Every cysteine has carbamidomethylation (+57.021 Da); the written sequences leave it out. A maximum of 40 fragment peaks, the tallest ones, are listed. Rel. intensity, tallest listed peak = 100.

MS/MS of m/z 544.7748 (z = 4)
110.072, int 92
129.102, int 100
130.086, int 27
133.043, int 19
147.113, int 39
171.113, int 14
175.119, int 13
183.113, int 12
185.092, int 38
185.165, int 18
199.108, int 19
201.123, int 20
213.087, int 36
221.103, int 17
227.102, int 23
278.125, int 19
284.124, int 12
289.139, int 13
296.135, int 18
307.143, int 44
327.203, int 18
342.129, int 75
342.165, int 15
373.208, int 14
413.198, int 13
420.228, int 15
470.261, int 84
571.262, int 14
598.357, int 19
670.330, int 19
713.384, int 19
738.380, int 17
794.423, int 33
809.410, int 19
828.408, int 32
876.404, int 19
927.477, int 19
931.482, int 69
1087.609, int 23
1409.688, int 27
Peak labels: 147.113 y1, 373.208 y3, 470.261 y4, 598.357 y5, 713.384 y6, 828.408 y7, 927.477 y8, 1409.688 y14, 213.087 b2, 342.129 b3, 129.102 y1-H2O, 130.086 y1-NH3, 185.092 a2, 284.124 internal PAD, 327.203 internal PTK
Possible peptides:
  DPEVPTKPADGAAVDDKPPEK, 0.99
Chemical formula: C94H150N24O35
Calculated mass: 2175.0695 Da
Mass error: +0.3 ppm
Residues whose order the peaks leave open: D1-P2, V4-K7, P8-A13, P19-E20

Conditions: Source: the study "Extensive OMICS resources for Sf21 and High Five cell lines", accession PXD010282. Species listed for the study: Spodoptera frugiperda and Trichoplusia ni. Sample details: strain: Sf21; material: cells; extract: tryptic peptides, high pH reversed-phase prefractionated; method: MaxQuant Andromeda peak list, HCD FTMS. The proteins were cleaved with trypsin. The software merged each recognised isotope cluster into one peak at charge 1.